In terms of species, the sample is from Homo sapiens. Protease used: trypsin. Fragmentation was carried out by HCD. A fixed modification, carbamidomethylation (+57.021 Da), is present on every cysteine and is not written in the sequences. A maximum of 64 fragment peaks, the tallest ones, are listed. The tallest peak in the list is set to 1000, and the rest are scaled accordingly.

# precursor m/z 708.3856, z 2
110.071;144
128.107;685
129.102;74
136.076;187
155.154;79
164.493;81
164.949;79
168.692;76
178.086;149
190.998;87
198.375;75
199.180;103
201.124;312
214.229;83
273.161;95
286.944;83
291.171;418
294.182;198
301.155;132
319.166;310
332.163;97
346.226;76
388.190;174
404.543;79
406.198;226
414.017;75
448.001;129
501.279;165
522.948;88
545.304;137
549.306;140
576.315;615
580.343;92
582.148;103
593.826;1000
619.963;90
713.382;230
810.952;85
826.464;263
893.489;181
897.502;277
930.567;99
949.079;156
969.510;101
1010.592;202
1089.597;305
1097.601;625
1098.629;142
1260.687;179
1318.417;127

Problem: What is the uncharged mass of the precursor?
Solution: With 1.00728 as the proton mass, (m/z − 1.00728) × 2 = 1414.757 Da.

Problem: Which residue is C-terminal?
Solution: Lysine, K.

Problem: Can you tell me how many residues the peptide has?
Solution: 12 residues.

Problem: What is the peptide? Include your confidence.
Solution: [+42.0106]-LYSLALHPNAFK - confident, 99%

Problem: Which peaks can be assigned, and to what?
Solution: y2 = 294.182, y5 = 576.315, y6 = 713.382, y7 = 826.464, y8 = 897.502, y9 = 1010.592, y10 = 1097.601, y10²⁺ = 549.306, y11 = 1260.687, b2 = 319.166, b3 = 406.198, y1-H2O = 129.102, b2-H2O = 301.155, b3-H2O = 388.190, b4-H2O = 501.279, a1 = 128.107, a2 = 291.171, internal SL = 201.124, H immonium = 110.071, Y immonium = 136.076

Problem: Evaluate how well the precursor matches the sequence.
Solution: Error -3.0 ppm vs. calculated m/z 708.3877.

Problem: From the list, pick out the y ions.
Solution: y2, y5, y6, y7, y8, y9, y10 and y11.

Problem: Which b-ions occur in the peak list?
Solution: b2 and b3.

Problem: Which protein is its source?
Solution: DNA-dependent protein kinase catalytic subunit (PRKDC, P78527), residues 1063 to 1074.